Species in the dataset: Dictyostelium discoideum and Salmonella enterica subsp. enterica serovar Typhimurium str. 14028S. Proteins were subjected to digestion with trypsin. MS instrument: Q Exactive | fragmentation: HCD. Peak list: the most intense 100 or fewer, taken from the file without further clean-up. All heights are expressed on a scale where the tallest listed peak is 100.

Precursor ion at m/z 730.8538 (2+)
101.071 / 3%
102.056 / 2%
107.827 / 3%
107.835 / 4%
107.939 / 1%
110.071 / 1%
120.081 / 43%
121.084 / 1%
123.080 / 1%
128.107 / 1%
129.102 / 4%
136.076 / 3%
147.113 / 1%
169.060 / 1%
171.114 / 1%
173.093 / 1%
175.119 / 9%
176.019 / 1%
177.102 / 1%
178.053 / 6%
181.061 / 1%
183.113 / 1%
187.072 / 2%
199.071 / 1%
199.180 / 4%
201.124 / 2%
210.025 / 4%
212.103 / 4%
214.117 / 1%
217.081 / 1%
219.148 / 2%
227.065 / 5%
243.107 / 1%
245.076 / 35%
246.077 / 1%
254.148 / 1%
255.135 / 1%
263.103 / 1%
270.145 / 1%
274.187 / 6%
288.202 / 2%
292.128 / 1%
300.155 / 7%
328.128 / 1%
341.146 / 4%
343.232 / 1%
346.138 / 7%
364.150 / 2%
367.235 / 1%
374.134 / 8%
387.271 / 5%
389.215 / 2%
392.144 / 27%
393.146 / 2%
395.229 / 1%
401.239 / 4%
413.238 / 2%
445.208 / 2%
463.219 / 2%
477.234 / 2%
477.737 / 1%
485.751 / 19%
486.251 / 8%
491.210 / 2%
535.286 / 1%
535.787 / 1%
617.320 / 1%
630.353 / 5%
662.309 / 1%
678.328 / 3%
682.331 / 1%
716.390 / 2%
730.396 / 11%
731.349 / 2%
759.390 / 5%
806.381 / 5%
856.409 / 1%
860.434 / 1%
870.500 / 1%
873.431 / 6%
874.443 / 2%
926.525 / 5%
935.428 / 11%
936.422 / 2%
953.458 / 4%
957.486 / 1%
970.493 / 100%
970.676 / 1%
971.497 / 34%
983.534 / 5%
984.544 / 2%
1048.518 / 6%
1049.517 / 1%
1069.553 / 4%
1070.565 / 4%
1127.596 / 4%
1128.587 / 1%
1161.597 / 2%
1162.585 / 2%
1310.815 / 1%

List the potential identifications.
EDFVPNEQDVLR
Estimated confidence: 0.99

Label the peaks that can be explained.
101.071 imm Q; 102.056 a1; 120.081 imm F; 121.084 imm F iso1; 175.119 y1; 212.103 internal PN; 217.081 a2; 227.065 b2-H2O; 245.076 b2; 246.077 b2 iso1; 263.103 internal DF; 288.202 y2; 341.146 internal PNE; 364.150 a3; 374.134 b3-H2O; 387.271 y3; 392.144 b3; 393.146 b3 iso1; 463.219 a4; 477.234 y8-NH3²⁺; 477.737 y8-NH3²⁺ iso1; 485.751 y8²⁺; 486.251 y8²⁺ iso1; 491.210 b4; 535.286 y9²⁺; 535.787 y9²⁺ iso1; 630.353 y5; 759.390 y6; 856.409 y7-NH3; 873.431 y7; 874.443 y7 iso1; 953.458 y8-NH3; 970.493 y8; 971.497 y8 iso1; 1069.553 y9; 1070.565 y9 iso1

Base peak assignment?
Ion: y8. m/z: 970.493. Corresponds to the last 8 residues (PNEQDVLR), charge 1+.